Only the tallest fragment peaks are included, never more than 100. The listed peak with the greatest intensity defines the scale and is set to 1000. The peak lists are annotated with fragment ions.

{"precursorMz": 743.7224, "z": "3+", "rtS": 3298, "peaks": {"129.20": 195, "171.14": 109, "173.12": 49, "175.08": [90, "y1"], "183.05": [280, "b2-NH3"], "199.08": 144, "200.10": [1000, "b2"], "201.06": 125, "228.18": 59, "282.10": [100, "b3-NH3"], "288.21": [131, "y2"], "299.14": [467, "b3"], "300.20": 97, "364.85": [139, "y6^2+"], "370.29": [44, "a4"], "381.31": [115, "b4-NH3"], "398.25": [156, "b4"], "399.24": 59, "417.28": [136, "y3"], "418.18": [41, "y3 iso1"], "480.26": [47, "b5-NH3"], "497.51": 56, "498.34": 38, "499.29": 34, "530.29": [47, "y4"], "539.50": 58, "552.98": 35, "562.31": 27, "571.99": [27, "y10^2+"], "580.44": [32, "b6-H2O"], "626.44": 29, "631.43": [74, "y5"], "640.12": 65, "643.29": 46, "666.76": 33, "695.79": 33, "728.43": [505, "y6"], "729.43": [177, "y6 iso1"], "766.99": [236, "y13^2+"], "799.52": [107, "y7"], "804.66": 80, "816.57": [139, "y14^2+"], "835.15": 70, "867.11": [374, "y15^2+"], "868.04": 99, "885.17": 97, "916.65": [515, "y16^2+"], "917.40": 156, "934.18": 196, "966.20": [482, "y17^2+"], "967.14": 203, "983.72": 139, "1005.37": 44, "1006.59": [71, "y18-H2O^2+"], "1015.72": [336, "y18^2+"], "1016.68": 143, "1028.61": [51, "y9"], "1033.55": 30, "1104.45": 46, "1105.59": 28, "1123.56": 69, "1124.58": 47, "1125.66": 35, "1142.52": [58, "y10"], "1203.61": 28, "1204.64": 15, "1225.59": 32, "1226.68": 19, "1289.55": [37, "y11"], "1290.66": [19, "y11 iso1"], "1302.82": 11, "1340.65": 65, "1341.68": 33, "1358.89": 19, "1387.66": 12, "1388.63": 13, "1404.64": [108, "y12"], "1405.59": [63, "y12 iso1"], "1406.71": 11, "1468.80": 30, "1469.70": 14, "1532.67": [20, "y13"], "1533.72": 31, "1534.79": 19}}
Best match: AQVVVTVKDM(ox)NDNAPTIEIR 99%
Molecular formula: C94H161N27O33S | Calculated monoisotopic mass: 2228.1471 Da | Error: -0.8 ppm | Cleavages seen: 17 of 19 | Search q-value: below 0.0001 | Species: Mus musculus | Order taken from the database: A1-Q2, D12-N13

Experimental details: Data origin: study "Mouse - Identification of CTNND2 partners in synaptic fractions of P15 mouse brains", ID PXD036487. The sample was prepared from Mus musculus. Sample details: strain: Swiss; material: brain synaptic membrane fraction; time: postnatal day 15. Protein digestion was performed with trypsin. How were the spectra acquired? On Orbitrap Fusion, using HCD. Fragments were measured at unit resolution, so match them within 0.5 m/z.